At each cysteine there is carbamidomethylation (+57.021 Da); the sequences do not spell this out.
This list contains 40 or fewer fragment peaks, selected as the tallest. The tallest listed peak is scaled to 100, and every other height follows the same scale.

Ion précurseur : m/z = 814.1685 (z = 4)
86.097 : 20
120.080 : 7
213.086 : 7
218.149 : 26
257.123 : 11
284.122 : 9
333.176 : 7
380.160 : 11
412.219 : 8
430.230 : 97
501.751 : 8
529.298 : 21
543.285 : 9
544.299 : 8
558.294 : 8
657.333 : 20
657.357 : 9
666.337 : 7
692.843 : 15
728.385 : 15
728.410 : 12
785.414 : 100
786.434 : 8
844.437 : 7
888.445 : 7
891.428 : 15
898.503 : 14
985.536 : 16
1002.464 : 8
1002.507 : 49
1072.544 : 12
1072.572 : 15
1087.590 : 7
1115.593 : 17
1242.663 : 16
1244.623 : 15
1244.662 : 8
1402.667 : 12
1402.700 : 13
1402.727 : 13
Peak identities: y2 +AK (218.149), y3 +D (333.176), y4 +P (430.230), y5 +V (529.298), y6 +Q (657.357), y7 +A (728.385), y8 +G (785.414), y9 +L (898.503), y10 +S (985.536), y11 +S (1072.572), y13 +GL (1242.663), b5 (543.285), b8 +PFT (888.445), b9 +N (1002.507), b9^2+ (501.751), b10 +L (1115.593), b10^2+ (558.294), b11 +E (1244.623), b12^2+ +S (666.337), b13 +A (1402.700), y4-H2O (412.219), y17-NH3^2+ (844.437), b12-H2O^2+ (657.333), b13-H2O^2+ (692.843), b16-H2O^2+ (891.428), a10 (1087.590), PD internal (213.086), GAQ internal (257.123), PDA internal (284.122), imm(L/I) (86.097), imm(F) (120.080)
Top hit: ASLDRPFTNLESAFYSIVGLSSLGAQVPDAK
Reliability: 0.99
Mods: none | Elemental formula: C146H229N37O47 | Error: -6.7 ppm | Intensity explained: 87% | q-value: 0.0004

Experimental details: The sample derives from Homo sapiens. Digest: trypsin. MS instrument: TripleTOF 5600.